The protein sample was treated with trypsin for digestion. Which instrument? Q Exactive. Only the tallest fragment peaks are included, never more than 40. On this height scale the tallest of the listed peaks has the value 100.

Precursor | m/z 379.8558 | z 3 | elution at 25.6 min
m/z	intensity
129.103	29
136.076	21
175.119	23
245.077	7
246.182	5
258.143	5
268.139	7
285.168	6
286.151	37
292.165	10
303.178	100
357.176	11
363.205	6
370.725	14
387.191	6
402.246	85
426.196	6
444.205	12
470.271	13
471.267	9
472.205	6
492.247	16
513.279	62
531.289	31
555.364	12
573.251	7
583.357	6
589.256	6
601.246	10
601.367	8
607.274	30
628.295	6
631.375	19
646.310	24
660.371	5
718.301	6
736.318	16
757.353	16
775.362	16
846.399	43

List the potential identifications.
YKAEDEVQR - very high

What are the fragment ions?
175.12,y1
303.18,y2
402.25,y3
531.29,y4
646.31,y5
775.36,y6
846.40,y7
292.17,b2
363.21,b3
492.25,b4
607.27,b5
736.32,b6
285.17,y2-H2O
286.15,y2-NH3
513.28,y4-H2O
757.35,y6-H2O
589.26,b5-H2O
718.30,b6-H2O
245.08,ED internal
357.18,EVQ internal
472.21,DEVQ internal
136.08,immonium Y

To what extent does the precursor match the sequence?
m/z calculated: 379.8560. Resulting error: -0.6 ppm.

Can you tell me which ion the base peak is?
The m/z 303.178 peak is y2, meaning the last 2 residues (QR), charge 1+.

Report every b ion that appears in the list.
b2, b3, b4, b5 and b6.

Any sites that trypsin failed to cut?
Missed sites: 1, after K2.